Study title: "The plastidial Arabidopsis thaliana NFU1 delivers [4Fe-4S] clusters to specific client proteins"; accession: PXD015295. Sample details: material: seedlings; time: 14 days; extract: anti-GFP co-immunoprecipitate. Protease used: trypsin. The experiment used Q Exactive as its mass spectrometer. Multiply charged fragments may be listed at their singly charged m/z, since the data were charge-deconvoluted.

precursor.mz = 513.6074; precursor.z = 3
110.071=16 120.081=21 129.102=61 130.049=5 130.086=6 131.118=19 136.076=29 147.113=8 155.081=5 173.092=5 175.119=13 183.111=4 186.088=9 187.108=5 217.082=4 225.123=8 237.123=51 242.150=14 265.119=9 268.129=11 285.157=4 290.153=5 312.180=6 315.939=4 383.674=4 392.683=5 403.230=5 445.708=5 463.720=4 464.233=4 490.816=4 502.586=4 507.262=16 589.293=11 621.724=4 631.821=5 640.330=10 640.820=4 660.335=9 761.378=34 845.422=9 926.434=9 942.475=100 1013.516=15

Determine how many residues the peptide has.
Peptide length = 13 residues.

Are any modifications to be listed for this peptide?
No.

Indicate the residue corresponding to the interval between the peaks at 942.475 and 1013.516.
The step is 71.041; alanine (A) has residue mass 71.037 and matches it.

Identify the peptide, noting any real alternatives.
LQQGVAPFEEKHR 0.99

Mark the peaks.
110.071  H immonium
120.081  F immonium
175.119  y1
186.088  internal QG
225.123  b2-NH3
242.150  b2
285.157  y4²⁺
312.180  y2
507.262  y8²⁺
640.330  y11-H2O²⁺
640.820  y11-NH3²⁺
845.422  y6
942.475  y7
1013.516  y8

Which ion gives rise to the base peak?
Ion y7 is the peak at m/z 942.475: the last 7 residues (PFEEKHR), charge 1+.

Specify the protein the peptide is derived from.
4-hydroxy-3-methylbut-2-en-1-yl diphosphate synthase (ferredoxin), chloroplastic (ISPG, F4K0E8), residues 369 to 381 (not unique: other genes encoding it, 2).